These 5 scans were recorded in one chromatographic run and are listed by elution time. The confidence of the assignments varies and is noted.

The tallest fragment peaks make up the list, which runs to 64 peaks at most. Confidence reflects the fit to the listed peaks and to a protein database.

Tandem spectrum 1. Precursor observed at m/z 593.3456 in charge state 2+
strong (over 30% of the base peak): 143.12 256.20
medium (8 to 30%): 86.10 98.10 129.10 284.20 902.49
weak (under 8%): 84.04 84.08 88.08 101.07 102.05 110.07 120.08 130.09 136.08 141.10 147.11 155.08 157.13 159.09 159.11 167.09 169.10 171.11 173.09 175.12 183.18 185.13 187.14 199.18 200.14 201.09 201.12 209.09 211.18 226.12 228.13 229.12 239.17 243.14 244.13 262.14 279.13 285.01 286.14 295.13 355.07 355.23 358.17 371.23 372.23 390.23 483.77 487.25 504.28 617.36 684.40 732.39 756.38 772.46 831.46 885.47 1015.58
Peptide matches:
  (cam)-IIAVDINKDK (90%)
Error: +0.1 ppm
Explained peaks: 84.08 imm. K-NH3; 86.10 imm. L/I; 129.10 y1-H2O; 130.09 y1-NH3; 143.12 a1; 147.11 y1; 157.13 int. IA-CO; 171.11 b1; 185.13 int. IA; 200.14 int. IN-CO; 201.12 int. DI-CO; 228.13 int. IN; 229.12 int. DI; 243.14 int. NK; 244.13 y2-H2O; 256.20 a2; 262.14 y2; 284.20 b2; 286.14 int. AVD; 355.23 b3; 358.17 int. NKD; 372.23 y3-H2O; 390.23 y3; 487.25 y4-NH3; 504.28 y4; 617.36 y5; 732.39 y6; 831.46 y7; 885.47 y8-NH3; 902.49 y8; 1015.58 y9

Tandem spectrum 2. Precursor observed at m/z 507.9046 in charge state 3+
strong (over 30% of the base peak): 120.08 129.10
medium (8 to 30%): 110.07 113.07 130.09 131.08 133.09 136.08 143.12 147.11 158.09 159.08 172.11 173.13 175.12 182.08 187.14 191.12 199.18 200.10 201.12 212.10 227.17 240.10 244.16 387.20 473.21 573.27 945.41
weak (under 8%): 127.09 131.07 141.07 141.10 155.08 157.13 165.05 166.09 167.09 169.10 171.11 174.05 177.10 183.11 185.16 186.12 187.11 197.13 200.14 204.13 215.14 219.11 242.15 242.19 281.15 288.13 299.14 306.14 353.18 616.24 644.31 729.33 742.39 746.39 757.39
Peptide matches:
  GTFASLSELH(cam)C(cam)DK (60%)
  GTFASLSELHC(cam)D(cam)K (15%)
Explained peaks, taking the likeliest candidate: 110.07 imm. H; 120.08 imm. F; 129.10 y1-H2O; 130.09 y1-NH3; 131.08 a2; 141.07 b2-H2O; 147.11 y1; 159.08 b2; 288.13 b3-H2O; 306.14 b3; 473.21 y7++; 573.27 y9++; 616.24 y4; 729.33 y5; 945.41 y7

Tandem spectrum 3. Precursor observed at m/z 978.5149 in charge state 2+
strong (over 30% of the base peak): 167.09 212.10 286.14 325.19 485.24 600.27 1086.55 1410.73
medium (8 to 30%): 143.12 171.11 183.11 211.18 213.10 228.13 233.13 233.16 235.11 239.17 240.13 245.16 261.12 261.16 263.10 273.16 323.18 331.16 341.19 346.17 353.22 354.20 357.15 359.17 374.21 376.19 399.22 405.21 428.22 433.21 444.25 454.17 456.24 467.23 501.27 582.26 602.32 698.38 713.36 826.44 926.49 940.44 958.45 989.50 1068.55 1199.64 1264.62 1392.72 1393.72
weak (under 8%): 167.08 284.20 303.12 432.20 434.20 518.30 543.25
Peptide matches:
  LGLDFPNLPYLIDGSH(cam)K (75%)
Explained peaks: 143.12 a2; 171.11 b2; 212.10 int. PN; 228.13 int. NL; 233.13 int. PY-CO; 235.11 int. DF-CO; 261.12 int. PY; 263.10 int. DF; 284.20 b3; 286.14 int. GLD; 323.18 y2-H2O; 325.19 int. PNL; 341.19 y2; 359.17 int. FPN; 374.21 int. LPY; 376.19 int. LDF; 399.22 b4; 428.22 y3; 433.21 int. GLDF; 454.17 int. DGSH(cam); 467.23 y4-H2O; 485.24 y4; 582.26 y5-H2O; 600.27 y5; 602.32 int. PYLID; 698.38 int. PNLPYL; 713.36 y6; 826.44 y7; 989.50 y8; 1068.55 y9-H2O; 1086.55 y9; 1199.64 y10; 1392.72 y12-H2O; 1393.72 y12-H2O M+1; 1410.73 y12

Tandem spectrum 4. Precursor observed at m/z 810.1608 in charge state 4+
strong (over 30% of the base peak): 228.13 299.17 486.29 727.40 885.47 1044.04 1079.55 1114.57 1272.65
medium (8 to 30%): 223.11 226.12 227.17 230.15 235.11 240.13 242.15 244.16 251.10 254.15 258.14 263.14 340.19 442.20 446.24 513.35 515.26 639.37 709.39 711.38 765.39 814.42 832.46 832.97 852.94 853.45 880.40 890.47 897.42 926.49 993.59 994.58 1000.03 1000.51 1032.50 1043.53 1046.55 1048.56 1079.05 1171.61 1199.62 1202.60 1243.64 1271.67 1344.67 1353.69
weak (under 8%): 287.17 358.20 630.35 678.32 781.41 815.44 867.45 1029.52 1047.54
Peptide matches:
  (cam)-IGAFSYGSGLAASFFSFRVSKDASPGSPLEK (75%)
Explained peaks: 223.11 int. SY-CO; 228.13 b2; 235.11 int. FS; 242.15 int. GLA; 251.10 int. SY; 258.14 y2-H2O; 287.17 y5++; 299.17 b3; 340.19 int. PLE; 446.24 b4; 486.29 y4; 515.26 b5-H2O; 630.35 y6; 678.32 b6-H2O; 709.39 y7-H2O; 727.40 y7; 814.42 y8; 852.94 y16++; 853.45 y16++ M+1; 867.45 y9-H2O; 885.47 y9; 897.42 b9; 926.49 y17++; 1000.03 y18++; 1000.51 y10; 1043.53 y19++; 1044.04 y19++ M+1; 1079.05 y20++; 1079.55 y20++ M+1; 1114.57 y21++; 1199.62 y23++; 1271.67 y25++; 1344.67 y26-NH3++

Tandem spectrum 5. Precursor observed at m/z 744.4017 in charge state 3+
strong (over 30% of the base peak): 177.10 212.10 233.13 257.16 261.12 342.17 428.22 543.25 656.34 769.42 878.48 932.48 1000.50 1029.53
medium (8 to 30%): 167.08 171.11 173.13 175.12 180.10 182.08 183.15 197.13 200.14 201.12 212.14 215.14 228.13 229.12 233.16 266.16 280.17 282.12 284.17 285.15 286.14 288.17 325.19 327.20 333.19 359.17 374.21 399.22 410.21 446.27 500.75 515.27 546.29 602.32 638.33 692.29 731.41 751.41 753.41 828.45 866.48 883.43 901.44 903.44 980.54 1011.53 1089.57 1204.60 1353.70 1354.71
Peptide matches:
  (cam)-FKLGLDFPNLPYLIDGSHK (75%)
Explained peaks: 171.11 int. LG; 177.10 a1; 200.14 int. NL-CO; 201.12 int. LD-CO; 212.10 int. PN; 228.13 int. NL; 229.12 int. LD; 233.13 int. PY-CO; 261.12 int. PY; 266.16 y2-H2O; 282.12 int. GSH; 284.17 y2; 286.14 int. GLD; 325.19 int. PNL; 333.19 b2; 359.17 int. FPN; 374.21 int. LPY; 399.22 int. LGLD; 410.21 y4-H2O; 428.22 y4; 446.27 b3; 515.27 y9++; 543.25 y5; 602.32 int. PYLID; 638.33 y6-H2O; 656.34 y6; 731.41 b6; 751.41 y7-H2O; 769.42 y7; 878.48 b7; 932.48 y8; 1011.53 y9-H2O; 1029.53 y9; 1089.57 b9; 1353.70 y12; 1354.71 y12 M+1

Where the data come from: The protease used was trypsin. The method of fragmentation was HCD.